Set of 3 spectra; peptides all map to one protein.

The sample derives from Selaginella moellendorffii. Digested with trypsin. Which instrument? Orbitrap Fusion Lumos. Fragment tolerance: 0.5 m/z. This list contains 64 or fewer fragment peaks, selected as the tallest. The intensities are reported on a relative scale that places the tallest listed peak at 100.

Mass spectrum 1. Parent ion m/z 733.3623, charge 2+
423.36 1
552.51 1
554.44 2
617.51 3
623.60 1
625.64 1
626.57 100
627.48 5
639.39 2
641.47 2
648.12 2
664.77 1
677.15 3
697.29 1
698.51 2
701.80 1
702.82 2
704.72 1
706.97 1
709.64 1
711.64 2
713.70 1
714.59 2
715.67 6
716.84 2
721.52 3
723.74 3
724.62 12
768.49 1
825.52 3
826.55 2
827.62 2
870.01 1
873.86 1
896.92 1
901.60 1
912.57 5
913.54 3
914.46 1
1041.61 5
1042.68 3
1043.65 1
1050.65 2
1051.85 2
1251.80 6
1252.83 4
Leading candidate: ITPIESGESETFR 99%
Fragment assignments:
| m/z | ion |
|---|---|
| 825.52 | y7 |
| 912.57 | y8 |
| 1041.61 | y9 |
| 1251.80 | y11 |
| 626.57 | y11++ |
| 677.15 | y12++ |
| 617.51 | y11-H2O++ |
| 724.62 | p-H2O++ |
| 826.55 | y7 isotope |
| 913.54 | y8 isotope |
| 1042.68 | y9 isotope |
| 1252.83 | y11 isotope |

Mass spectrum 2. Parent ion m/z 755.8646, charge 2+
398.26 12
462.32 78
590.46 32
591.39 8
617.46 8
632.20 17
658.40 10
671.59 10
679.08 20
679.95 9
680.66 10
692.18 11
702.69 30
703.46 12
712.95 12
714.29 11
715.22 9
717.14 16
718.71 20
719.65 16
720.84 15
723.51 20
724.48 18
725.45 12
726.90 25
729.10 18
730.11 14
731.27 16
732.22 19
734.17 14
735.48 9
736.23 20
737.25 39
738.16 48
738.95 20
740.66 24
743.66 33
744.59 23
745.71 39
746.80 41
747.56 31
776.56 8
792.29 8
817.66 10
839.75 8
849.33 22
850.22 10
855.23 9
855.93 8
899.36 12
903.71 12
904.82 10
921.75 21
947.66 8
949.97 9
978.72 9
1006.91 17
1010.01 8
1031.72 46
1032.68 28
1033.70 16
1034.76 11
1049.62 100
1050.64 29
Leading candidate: TFTQSEVQGAPAM[+15.9949]K 98%
Fragment assignments:
| m/z | ion |
|---|---|
| 462.32 | y4 |
| 590.46 | y6 |
| 817.66 | y8 |
| 921.75 | b8 |
| 978.72 | b9 |
| 1049.62 | b10 |
| 776.56 | b7-NH3 |
| 746.80 | p-H2O++ |
| 591.39 | y6 isotope |
| 1050.64 | b10 isotope |

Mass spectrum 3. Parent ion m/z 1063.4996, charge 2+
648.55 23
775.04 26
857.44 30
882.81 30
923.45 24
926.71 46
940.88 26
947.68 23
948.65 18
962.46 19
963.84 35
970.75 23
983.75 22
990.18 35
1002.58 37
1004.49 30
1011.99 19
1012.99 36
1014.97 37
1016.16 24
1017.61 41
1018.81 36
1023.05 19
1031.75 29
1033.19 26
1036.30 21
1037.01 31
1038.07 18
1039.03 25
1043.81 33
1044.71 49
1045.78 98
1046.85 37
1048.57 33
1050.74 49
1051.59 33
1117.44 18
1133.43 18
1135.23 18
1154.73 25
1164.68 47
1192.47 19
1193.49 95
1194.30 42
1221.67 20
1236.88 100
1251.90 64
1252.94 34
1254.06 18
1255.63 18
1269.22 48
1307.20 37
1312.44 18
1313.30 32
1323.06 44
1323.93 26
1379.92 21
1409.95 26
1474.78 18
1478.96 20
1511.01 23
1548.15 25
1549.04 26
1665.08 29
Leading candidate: DVQEGSTSASNSSEVWTTLK 99%
Fragment assignments:
| m/z | ion |
|---|---|
| 648.55 | y5 |
| 963.84 | y8 |
| 1050.74 | y9 |
| 1164.68 | y10 |
| 1251.90 | y11 |
| 1323.06 | y12 |
| 1409.95 | y13 |
| 1511.01 | y14 |
| 962.46 | b10 |
| 1379.92 | b14 |
| 1478.96 | b15 |
| 1665.08 | b16 |
| 1051.59 | y9 isotope |
| 1252.94 | y11 isotope |
| 1323.93 | y12 isotope |

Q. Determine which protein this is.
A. Peroxin/Ferlin domain-containing protein (SELMODRAFT_447723, D8T1T1).